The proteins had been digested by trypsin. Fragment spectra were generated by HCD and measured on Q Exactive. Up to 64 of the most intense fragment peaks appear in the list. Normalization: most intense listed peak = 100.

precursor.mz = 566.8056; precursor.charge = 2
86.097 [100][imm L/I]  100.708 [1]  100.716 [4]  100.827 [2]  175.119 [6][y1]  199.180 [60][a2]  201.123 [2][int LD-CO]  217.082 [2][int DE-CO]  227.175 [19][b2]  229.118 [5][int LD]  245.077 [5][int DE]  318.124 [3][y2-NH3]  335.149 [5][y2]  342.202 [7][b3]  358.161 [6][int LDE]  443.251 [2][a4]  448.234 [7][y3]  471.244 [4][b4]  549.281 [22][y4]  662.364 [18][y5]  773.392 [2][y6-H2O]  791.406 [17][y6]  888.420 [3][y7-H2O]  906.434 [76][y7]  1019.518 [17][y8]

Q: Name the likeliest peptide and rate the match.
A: ILDELTLC[+57.0215]R, firm, 99%

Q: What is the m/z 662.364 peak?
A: Peak m/z 662.364 -> y5: the last 5 residues (LTLCR), charge 1+.

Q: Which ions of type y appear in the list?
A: y1, y2, y3, y4, y5, y6, y7 and y8.

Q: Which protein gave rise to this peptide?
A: Keratin, type I cuticular Ha3-I (KRT33A, O76009), residues 165 to 173 (other genes whose proteins hold it: 1).

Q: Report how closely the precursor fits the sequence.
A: The error is +0.8 ppm relative to the theoretical m/z of 566.8052.